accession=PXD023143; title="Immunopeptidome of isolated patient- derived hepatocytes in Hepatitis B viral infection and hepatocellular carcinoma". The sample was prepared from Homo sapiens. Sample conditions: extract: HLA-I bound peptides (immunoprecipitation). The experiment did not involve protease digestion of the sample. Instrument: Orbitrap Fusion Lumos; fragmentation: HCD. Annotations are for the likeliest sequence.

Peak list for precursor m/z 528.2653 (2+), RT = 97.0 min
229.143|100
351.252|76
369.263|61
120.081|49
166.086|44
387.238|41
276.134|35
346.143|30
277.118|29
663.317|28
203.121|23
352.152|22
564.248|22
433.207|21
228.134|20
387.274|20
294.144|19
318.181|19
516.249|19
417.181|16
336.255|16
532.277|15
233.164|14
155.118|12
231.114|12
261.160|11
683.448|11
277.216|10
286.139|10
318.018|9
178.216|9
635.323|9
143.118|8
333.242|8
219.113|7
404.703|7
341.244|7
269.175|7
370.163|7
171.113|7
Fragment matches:
mz,ion
166.086,y1 +F
294.144,y2 +Q
231.114,b2 +VM
346.143,b3 +D
516.249,b5 +VA
663.317,b6 +F
276.134,y2-H2O
277.118,y2-NH3
203.121,a2
635.323,a6
286.139,DVA internal
318.181,VAF internal
417.181,MDVA internal
433.207,DVAF internal
120.081,imm F
Sequence: VMDVAFVQF
Posterior probability: 99%
Formula: C50H74N10O13S
Monoisotopic mass: 1054.5158 Da
Matched intensity: 41%
Bonds covered: 6 of 8
Order not shown by the fragments: V1-M2, V4-A5